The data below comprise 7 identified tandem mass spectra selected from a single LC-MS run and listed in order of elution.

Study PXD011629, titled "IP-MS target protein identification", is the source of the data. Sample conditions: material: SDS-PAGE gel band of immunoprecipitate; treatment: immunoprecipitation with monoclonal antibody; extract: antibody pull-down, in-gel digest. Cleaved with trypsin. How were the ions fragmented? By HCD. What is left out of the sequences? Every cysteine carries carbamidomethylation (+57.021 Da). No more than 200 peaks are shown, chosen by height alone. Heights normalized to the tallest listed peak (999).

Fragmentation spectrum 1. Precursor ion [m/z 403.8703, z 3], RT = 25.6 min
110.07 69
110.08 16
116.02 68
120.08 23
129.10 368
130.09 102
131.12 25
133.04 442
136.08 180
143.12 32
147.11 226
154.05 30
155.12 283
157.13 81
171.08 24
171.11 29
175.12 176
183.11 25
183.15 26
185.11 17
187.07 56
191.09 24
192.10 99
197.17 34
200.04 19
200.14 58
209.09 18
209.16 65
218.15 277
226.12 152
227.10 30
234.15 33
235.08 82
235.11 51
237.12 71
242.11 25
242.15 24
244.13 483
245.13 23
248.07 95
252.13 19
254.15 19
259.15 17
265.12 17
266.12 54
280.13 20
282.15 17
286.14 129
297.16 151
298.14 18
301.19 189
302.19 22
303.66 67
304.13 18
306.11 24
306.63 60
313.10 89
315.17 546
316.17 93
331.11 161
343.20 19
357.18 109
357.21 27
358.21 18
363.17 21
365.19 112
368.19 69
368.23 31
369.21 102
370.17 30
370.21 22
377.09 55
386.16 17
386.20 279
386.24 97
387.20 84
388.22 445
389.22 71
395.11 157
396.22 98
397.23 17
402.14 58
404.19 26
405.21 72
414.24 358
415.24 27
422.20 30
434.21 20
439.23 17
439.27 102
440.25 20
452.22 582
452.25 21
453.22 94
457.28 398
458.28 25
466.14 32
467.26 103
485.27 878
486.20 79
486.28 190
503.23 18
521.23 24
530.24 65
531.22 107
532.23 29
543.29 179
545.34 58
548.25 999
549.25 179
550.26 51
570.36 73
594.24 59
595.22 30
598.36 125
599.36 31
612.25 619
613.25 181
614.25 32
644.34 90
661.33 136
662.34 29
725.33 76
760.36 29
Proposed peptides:
#1 KDAVALCSM(+15.99)AK - 99%
Modifications: oxidation on M9; Share of listed intensity explained: 73%; Backbone bonds with an ion: 9 of 10; Residues the ladder does not order: K1-D2
Interpreted peaks:
y1	147.11
y2	218.15
y3	365.19
y4	452.22
y5	612.25
y5^2	306.63
y6	725.33
y6^2	363.17
b2	244.13
b3	315.17
b4	414.24
b5	485.27
b6	598.36
y1-H2O	129.10
y1-NH3	130.09
y2-H2O	200.14
y3-CH4SO	301.19
y4-CH4SO	388.22
y4-H2O	434.21
y5-CH4SO	548.25
y5-H2O	594.24
y5-NH3	595.22
y6-CH4SO	661.33
b2-H2O	226.12
b2-NH3	227.10
b3-H2O	297.16
b3-NH3	298.14
b4-H2O	396.22
b5-H2O	467.26
a5	457.28
a6	570.36
AV-CO internal	143.12
AV internal	171.11
DA internal	187.07
SM(+15.99) internal	235.08
AVA internal	242.15
CS internal	248.07
DAV internal	286.14
SM(+15.99)A internal	306.11
DAVA internal	357.18
CSM(+15.99)-H2O internal	377.09
CSM(+15.99) internal	395.11
CSM(+15.99)A internal	466.14
C(cam) immonium	133.04
b2 isotope	245.13
y3-CH4SO isotope	302.19
b3 isotope	316.17
y4-CH4SO isotope	389.22
b4-H2O isotope	397.23
b4 isotope	415.24
y4 isotope	453.22
a5 isotope	458.28
b5 isotope	486.28
y5-CH4SO isotope	549.25
y5-CH4SO 2nd isotope	550.26
b6 isotope	599.36
y5 isotope	613.25
y5 2nd isotope	614.25
y6-CH4SO isotope	662.34

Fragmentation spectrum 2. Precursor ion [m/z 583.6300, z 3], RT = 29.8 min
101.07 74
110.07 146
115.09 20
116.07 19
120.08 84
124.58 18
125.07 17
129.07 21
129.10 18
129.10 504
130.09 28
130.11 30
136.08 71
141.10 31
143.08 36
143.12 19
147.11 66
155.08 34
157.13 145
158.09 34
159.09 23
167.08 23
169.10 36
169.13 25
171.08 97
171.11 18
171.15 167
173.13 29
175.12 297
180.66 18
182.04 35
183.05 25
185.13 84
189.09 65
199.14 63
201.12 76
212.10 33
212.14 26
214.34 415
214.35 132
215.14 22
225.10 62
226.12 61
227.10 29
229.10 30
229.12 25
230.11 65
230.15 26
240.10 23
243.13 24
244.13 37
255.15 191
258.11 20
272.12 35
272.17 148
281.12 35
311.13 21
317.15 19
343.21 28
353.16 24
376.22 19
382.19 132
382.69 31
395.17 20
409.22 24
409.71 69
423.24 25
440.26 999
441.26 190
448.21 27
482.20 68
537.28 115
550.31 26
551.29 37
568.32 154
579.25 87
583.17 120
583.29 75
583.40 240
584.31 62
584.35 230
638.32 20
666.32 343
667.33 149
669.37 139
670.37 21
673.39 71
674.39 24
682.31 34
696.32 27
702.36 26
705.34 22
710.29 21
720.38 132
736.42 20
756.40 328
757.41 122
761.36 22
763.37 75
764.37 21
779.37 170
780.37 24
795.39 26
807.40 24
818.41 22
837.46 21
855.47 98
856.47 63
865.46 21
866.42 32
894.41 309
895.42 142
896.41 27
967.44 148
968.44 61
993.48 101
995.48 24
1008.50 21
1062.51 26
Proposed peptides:
#1 ALSHQEPMVSTQPAPR - 99%
Modifications: none; Share of listed intensity explained: 59%; Backbone bonds with an ion: 13 of 15; Residues the ladder does not order: A1-L2, S3-H4
Interpreted peaks:
y1	175.12
y2	272.17
y3	343.21
y4	440.26
y5	568.32
y6	669.37
y7	756.40
y8	855.47
b2	185.13
b4	409.22
b5	537.28
b6	666.32
b7	763.37
b7^2	382.19
b8	894.41
b9	993.48
y1-NH3	158.09
y2-NH3	255.15
y4-NH3	423.24
y5-NH3	551.29
y8-H2O	837.46
b10-H2O	1062.51
b15-NH3^2	779.37
a2	157.13
a8	866.42
PA-CO internal	141.10
PA internal	169.10
ST-H2O internal	171.08
LS-CO internal	173.13
ST internal	189.09
LS internal	201.12
TQ-H2O internal	212.10
SH internal	225.10
QP internal	226.12
EP internal	227.10
PM internal	229.10
TQ internal	230.11
QE-H2O internal	240.10
QE internal	258.11
STQ internal	317.15
SHQ internal	353.16
HQE internal	395.17
SHQE internal	482.20
Q immonium	101.07
H immonium	110.07
b7^2 isotope	382.69
y4 isotope	441.26
b6 isotope	667.33
y6 isotope	670.37
y7 isotope	757.41
b7 isotope	764.37
y8 isotope	856.47
b8 isotope	895.42

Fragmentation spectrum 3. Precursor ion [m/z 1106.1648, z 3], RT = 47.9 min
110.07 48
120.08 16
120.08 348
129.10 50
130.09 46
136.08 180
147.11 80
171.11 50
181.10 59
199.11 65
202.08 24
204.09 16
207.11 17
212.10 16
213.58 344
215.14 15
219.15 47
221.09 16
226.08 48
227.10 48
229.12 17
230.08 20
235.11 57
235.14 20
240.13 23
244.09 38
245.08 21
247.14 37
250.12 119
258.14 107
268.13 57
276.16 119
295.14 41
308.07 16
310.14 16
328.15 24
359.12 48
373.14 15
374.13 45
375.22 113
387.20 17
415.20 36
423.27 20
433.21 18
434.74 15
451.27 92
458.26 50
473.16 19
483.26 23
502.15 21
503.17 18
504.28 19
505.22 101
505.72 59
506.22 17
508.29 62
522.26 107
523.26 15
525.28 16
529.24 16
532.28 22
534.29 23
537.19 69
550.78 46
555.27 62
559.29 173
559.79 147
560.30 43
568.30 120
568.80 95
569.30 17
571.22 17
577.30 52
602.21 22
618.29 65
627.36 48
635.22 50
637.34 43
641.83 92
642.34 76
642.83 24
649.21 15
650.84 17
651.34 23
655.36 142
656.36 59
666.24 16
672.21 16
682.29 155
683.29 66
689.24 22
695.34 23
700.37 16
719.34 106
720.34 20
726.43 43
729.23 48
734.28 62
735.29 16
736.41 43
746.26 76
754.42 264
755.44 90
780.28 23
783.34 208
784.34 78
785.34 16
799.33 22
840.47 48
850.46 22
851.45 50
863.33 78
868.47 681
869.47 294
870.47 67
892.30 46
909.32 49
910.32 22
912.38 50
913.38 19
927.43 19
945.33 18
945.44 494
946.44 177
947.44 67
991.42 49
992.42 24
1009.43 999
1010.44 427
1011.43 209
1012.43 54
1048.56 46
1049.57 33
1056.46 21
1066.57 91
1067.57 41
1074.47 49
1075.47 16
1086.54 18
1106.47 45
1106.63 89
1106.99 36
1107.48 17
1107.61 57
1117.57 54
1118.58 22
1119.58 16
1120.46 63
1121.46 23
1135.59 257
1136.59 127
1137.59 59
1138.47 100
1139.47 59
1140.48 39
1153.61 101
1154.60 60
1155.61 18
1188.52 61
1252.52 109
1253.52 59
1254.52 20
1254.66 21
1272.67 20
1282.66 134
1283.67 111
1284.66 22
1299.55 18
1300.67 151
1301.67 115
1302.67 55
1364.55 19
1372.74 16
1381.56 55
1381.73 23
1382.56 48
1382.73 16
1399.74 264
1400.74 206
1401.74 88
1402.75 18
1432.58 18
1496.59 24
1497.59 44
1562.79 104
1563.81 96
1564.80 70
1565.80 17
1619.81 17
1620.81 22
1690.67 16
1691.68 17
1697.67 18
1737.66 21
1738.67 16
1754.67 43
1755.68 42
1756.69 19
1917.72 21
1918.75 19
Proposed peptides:
#1 LTVHGFVNPTSFVYGSNDENEPETCM(+15.99)VEK - 99%
Modifications: oxidation on M26; Share of listed intensity explained: 82%; Backbone bonds with an ion: 25 of 28; Residues the ladder does not order: L1-T2, V3-H4, S16-N17
Interpreted peaks:
y1	147.11
y2	276.16
y3	375.22
y4	522.26
y5	682.29
y6	783.34
y7	912.38
y8	1009.43
y8^2	505.22
y9	1138.47
y10	1252.52
y11	1381.56
y12	1496.59
y14	1697.67
y15	1754.67
b2	215.14
b4	451.27
b5	508.29
b6	655.36
b7	754.42
b8	868.47
b8^2	434.74
b9^2	483.26
b10	1066.57
b11	1153.61
b11^2	577.30
b12	1300.67
b12^2	650.84
b13	1399.74
b13^2	700.37
b14	1562.79
b15	1619.81
y1-H2O	129.10
y1-NH3	130.09
y2-H2O	258.14
y4-CH4SO	458.26
y5-CH4SO	618.29
y6-CH4SO	719.34
y8-CH4SO	945.44
y8-H2O	991.42
y9-CH4SO	1074.47
y9-H2O	1120.46
y10-CH4SO	1188.52
y11-NH3	1364.55
y15-NH3	1737.66
b6-H2O	637.34
b7-H2O	736.41
b8-H2O	850.46
b8-NH3	851.45
b10-H2O	1048.56
b11-H2O	1135.59
b11-H2O^2	568.30
b12-H2O	1282.66
b12-H2O^2	641.83
b13-H2O	1381.73
a4	423.27
a6	627.36
a7	726.43
a8	840.47
a12	1272.67
PT-CO internal	171.11
PT-H2O internal	181.10
PT internal	199.11
SN internal	202.08
SF-CO internal	207.11
NP internal	212.10
FV-CO internal	219.15
YG internal	221.09
EN-H2O internal	226.08
EP internal	227.10
VE internal	229.12
ND internal	230.08
SF internal	235.11
EN internal	244.09
DE internal	245.08
FV internal	247.14
CM(+15.99) internal	308.07
PET-H2O internal	310.14
PET internal	328.15
NDE internal	359.12
ENE internal	373.14
GSND internal	374.13
PTSF internal	433.21
NDEN internal	473.16
PTSFV internal	532.28
PETCM(+15.99) internal	635.22
PTSFVY internal	695.34
PETCM(+15.99)V internal	734.28
H immonium	110.07
F immonium	120.08
Y immonium	136.08
y8^2 isotope	505.72
y8^2 2nd isotope	506.22
y4 isotope	523.26
b11-H2O^2 isotope	568.80
b11-H2O^2 2nd isotope	569.30
b12-H2O^2 isotope	642.34
b12-H2O^2 2nd isotope	642.83
b12^2 isotope	651.34
b6 isotope	656.36
y5 isotope	683.29
y6-CH4SO isotope	720.34
PETCM(+15.99)V internal isotope	735.29
y6 isotope	784.34
y6 2nd isotope	785.34
b8 isotope	869.47
b8 2nd isotope	870.47
y7 isotope	913.38
y8-CH4SO isotope	946.44
y8-CH4SO 2nd isotope	947.44
y8-H2O isotope	992.42
y8 isotope	1010.44
y8 2nd isotope	1011.43
y8 3rd isotope	1012.43
b10-H2O isotope	1049.57
b10 isotope	1067.57
y9-CH4SO isotope	1075.47
y9-H2O isotope	1121.46
b11-H2O isotope	1136.59
b11-H2O 2nd isotope	1137.59
y9 isotope	1139.47
y9 2nd isotope	1140.48
b11 isotope	1154.60
b11 2nd isotope	1155.61
y10 isotope	1253.52
y10 2nd isotope	1254.52
b12-H2O isotope	1283.67
b12 isotope	1301.67
b12 2nd isotope	1302.67
y11 isotope	1382.56
b13-H2O isotope	1382.73
b13 isotope	1400.74
b13 2nd isotope	1401.74
b13 3rd isotope	1402.75
b14 isotope	1563.81
b14 2nd isotope	1564.80
b14 3rd isotope	1565.80
b15 isotope	1620.81
y15-NH3 isotope	1738.67
y15 isotope	1755.68
y15 2nd isotope	1756.69

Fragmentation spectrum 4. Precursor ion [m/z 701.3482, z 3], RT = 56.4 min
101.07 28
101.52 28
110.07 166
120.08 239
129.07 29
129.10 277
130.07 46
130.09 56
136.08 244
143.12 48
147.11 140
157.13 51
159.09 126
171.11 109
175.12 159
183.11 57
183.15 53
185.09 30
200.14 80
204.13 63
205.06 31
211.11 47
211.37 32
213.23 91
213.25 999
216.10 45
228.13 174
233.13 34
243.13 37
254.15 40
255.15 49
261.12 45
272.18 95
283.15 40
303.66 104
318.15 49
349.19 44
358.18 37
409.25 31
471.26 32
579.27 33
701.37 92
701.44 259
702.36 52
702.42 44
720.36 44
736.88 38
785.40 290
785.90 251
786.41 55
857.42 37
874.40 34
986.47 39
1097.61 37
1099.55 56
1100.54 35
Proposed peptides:
#1 LGM(+15.99)TNPPYILEHLEEMAK - 99%
Modifications: oxidation on M3; Share of listed intensity explained: 39%; Backbone bonds with an ion: 10 of 17; Residues the ladder does not order: L1-G2, T4-N5, P7-I9, L13-E15, M16-A17
Interpreted peaks:
y1	147.11
y3	349.19
y6	720.36
y7	857.42
y8	986.47
y9	1099.55
y12^2	736.88
y13^2	785.40
b2	171.11
b3	318.15
y1-H2O	129.10
y1-NH3	130.09
y2-H2O	200.14
b3-CH4SO	254.15
a2	143.12
PPY internal	358.18
H immonium	110.07
Y immonium	136.08
y13^2 isotope	785.90
y13^2 2nd isotope	786.41
y9 isotope	1100.54

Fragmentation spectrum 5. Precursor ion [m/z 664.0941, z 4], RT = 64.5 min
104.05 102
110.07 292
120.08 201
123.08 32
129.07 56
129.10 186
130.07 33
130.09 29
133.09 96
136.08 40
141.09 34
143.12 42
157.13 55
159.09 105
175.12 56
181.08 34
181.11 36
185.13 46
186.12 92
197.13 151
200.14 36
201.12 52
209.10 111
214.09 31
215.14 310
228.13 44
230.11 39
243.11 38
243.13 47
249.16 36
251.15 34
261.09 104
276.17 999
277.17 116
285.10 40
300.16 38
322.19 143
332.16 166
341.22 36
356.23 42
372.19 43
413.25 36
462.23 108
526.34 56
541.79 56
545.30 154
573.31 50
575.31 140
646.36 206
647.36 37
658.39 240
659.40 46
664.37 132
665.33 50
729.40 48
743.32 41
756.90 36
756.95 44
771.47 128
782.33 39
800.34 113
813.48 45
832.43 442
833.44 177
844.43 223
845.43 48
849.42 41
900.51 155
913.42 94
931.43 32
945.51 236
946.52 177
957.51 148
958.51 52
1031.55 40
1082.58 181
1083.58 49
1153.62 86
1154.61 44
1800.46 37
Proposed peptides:
#1 EIFM(+15.99)HSGLTQNLLAHIWALADTR - 99%
Modifications: oxidation on M4; Share of listed intensity explained: 63%; Backbone bonds with an ion: 11 of 22; Residues the ladder does not order: E1-I2, F3-L8, T9-L13, A20-D21
Interpreted peaks:
y1	175.12
y2	276.17
y4	462.23
y5	575.31
y6	646.36
y7	832.43
y8	945.51
y9	1082.58
y9^2	541.79
y10	1153.62
b2	243.13
b8	931.43
b3-H2O	372.19
b6-H2O	743.32
b7-H2O	800.34
b8-H2O	913.42
a2	215.14
LA-CO internal	157.13
AH-CO internal	181.11
LA internal	185.13
NL-CO internal	200.14
AH internal	209.10
NL internal	228.13
TQ internal	230.11
QN internal	243.11
HI internal	251.15
M(+15.99)H internal	285.10
LAD internal	300.16
LAH internal	322.19
NLL internal	341.22
M immonium	104.05
H immonium	110.07
F immonium	120.08
W immonium	159.09
y2 isotope	277.17
y6 isotope	647.36
y7 isotope	833.44
y8 isotope	946.52
y9 isotope	1083.58
y10 isotope	1154.61

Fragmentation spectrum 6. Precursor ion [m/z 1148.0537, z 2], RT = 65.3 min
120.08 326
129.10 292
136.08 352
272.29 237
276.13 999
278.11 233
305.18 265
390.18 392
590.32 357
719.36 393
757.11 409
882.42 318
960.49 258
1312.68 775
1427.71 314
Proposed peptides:
#1 FQNYLAMDGFLLYELGDTGK - 90%
Modifications: none; Share of listed intensity explained: 85%; Backbone bonds with an ion: 8 of 19; Residues the ladder does not order: F1-Q2, Y4-M7, G9-L12, L15-D17, T18-K20
Interpreted peaks:
y3	305.18
y6	590.32
y7	719.36
y8	882.42
y12	1312.68
y13	1427.71
b2	276.13
b3	390.18
y1-H2O	129.10
NY internal	278.11
F immonium	120.08
Y immonium	136.08

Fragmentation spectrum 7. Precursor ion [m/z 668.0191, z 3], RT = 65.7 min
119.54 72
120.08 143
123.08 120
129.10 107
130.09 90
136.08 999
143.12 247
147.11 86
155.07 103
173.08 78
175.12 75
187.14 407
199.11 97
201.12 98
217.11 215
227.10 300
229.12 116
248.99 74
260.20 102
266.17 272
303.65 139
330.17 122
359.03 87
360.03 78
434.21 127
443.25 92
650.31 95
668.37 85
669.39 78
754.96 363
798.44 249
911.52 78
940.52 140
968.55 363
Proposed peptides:
#1 TLDLIDEAYGLDFYILK - 99%
Modifications: none; Share of listed intensity explained: 52%; Backbone bonds with an ion: 8 of 16; Residues the ladder does not order: T1-D3, I5-Y9, D12-Y14
Interpreted peaks:
y1	147.11
y2	260.20
y3^2	187.14
y6	798.44
y7	911.52
y8	968.55
b3	330.17
b4	443.25
y1-H2O	129.10
y1-NH3	130.09
LD-CO internal	201.12
LD internal	229.12
F immonium	120.08
Y immonium	136.08